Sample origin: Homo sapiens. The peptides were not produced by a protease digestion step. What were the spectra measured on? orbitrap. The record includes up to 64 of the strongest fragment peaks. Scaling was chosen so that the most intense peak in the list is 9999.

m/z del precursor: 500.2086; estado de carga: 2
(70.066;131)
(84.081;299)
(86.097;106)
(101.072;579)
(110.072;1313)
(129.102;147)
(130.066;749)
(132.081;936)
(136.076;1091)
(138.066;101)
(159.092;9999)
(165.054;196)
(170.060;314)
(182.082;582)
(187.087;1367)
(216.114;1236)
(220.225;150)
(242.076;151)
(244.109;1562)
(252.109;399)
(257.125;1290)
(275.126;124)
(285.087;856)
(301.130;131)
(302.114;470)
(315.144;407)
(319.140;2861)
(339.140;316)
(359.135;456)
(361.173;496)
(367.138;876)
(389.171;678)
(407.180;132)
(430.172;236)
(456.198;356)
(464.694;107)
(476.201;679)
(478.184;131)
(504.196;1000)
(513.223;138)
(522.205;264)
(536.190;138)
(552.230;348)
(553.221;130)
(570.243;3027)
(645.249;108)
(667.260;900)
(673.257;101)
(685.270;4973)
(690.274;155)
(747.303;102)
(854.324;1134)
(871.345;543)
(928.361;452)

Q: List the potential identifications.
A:
1) AGWDGGHHY | 99%

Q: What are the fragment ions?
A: {"a2": 101.07, "H immonium": 110.07, "Y immonium": 136.08, "W immonium": 159.09, "y1": 182.08, "GW-CO internal": 216.11, "GW internal": 244.11, "GGH internal": 252.11, "HH internal": 275.13, "y2-H2O": 301.13, "WD internal": 302.11, "b3": 315.14, "y2": 319.14, "GWD internal": 359.14, "DGGH internal": 367.14, "GGHH internal": 389.17, "b4": 430.17, "y3": 456.20, "y8++": 464.69, "y4": 513.22, "y5": 570.24, "y6-H2O": 667.26, "y6": 685.27, "y7": 871.35, "y8": 928.36}

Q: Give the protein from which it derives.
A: Cdc42 effector protein 1 (CDC42EP1, Q00587), residues 323 to 331.